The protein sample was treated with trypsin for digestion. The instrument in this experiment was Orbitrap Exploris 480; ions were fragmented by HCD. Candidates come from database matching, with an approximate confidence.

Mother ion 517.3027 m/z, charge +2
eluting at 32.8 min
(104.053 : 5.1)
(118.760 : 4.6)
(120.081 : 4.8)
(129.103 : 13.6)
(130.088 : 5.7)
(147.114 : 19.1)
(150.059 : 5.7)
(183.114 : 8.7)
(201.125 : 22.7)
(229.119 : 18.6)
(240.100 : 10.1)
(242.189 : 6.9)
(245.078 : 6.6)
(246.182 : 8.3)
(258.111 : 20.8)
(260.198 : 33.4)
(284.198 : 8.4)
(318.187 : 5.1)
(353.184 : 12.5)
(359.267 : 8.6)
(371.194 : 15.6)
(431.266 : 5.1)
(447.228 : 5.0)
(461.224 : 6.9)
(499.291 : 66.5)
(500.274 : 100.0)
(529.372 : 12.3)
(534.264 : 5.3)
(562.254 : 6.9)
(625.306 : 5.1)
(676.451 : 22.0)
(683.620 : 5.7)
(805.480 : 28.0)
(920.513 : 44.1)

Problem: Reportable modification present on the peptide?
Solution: None to report.

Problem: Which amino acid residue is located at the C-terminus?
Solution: K, that is, lysine.

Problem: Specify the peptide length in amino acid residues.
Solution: 9 residues.

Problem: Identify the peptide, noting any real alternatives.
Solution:
#1 LDEFGLIVK [0.99]

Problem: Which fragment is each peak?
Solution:
147.11,y1
246.18,y2
359.27,y3
529.37,y5
805.48,y7
920.51,y8
229.12,b2
562.25,b5
129.10,y1-18
130.09,y1-17
201.13,a2
284.20,int. GLI
431.27,int. FGLI
447.23,int. EFGL
120.08,imm. F

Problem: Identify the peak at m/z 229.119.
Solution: m/z 229.119 is assigned as b2, that is, the first 2 residues (LD), charge 1+.

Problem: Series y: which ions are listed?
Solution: y1, y2, y3, y5, y7 and y8.

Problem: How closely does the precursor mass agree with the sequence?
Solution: m/z (calc) = 517.3001; error = +5.1 ppm.

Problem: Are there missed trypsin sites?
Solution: Zero missed sites.